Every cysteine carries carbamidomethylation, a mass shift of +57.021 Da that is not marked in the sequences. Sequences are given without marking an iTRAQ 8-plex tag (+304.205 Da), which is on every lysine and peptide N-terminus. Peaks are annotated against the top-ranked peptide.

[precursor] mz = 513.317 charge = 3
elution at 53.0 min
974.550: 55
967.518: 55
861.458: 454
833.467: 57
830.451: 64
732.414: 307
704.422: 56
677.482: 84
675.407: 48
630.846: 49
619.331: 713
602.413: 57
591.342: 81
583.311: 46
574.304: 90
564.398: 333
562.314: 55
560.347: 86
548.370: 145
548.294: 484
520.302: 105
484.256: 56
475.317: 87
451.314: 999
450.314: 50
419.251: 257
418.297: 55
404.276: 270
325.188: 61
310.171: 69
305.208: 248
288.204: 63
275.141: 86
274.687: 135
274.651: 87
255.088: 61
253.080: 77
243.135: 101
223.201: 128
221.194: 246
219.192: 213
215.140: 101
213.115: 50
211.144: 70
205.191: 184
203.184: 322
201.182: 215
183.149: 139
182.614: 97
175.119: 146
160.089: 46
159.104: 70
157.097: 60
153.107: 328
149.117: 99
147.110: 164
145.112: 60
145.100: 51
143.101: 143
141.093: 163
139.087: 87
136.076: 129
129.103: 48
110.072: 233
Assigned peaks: 451.314 [y1], 564.398 [y2], 677.482 [y3], 560.347 [y7^2], 419.251 [b1], 548.294 [b2], 619.331 [b3], 732.414 [b4], 861.458 [b5], 520.302 [a2], 591.342 [a3], 704.422 [a4], 833.467 [a5]
Top candidate: NEALELLK
Certainty: confident
Could also be: n/a
PTMs: only the fixed ones
Chemical formula: C55[13C]14H120N16[15N]2O20
Share of listed intensity explained: 41%
Backbone bonds with an ion: 7 of 7
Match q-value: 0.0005
Neutral mass: 1536.929 Da
Termini: one end was not made by the enzyme
Residues whose order the peaks leave open: none

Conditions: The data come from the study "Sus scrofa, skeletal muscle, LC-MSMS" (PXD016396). The sample originates from Sus scrofa domesticus. Peptides were generated by digestion with trypsin. How were the spectra acquired? On Orbitrap Fusion, using HCD.